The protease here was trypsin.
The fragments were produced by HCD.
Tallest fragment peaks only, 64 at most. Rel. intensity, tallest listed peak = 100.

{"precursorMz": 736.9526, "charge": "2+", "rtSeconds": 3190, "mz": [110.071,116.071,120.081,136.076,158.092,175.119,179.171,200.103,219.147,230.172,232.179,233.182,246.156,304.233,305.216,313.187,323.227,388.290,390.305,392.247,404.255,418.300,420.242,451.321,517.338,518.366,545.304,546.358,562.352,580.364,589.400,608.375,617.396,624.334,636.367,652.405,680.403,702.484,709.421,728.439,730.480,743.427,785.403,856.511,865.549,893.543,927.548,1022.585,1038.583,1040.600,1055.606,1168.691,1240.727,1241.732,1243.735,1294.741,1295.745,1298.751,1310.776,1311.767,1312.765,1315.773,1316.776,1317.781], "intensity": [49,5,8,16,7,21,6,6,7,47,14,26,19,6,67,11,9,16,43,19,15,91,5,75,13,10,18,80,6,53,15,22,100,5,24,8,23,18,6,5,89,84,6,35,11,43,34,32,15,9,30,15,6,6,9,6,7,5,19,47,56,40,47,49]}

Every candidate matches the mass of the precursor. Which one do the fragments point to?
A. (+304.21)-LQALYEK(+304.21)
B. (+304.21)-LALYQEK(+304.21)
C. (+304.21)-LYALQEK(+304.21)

A = (+304.21)-LQALYEK(+304.21). Ion types: b and y; matched: 12 for A, 6 for B and 7 for C.

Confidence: secure
Fragment ions: {"136.076": "immonium Y", "200.103": "int(QA)", "305.216": "whole tag", "313.187": "int(QAL)", "390.305": "a1", "418.300": "b1", "420.242": "y4-NH3^2", "451.321": "y1", "518.366": "a2", "546.358": "b2", "562.352": "y2-H2O", "580.364": "y2", "589.400": "a3", "617.396": "b3", "702.484": "a4", "728.439": "parent-NH3^2", "730.480": "b4", "743.427": "y3", "856.511": "y4", "865.549": "a5", "893.543": "b5", "927.548": "y5", "1022.585": "b6", "1038.583": "y6-NH3", "1055.606": "y6"}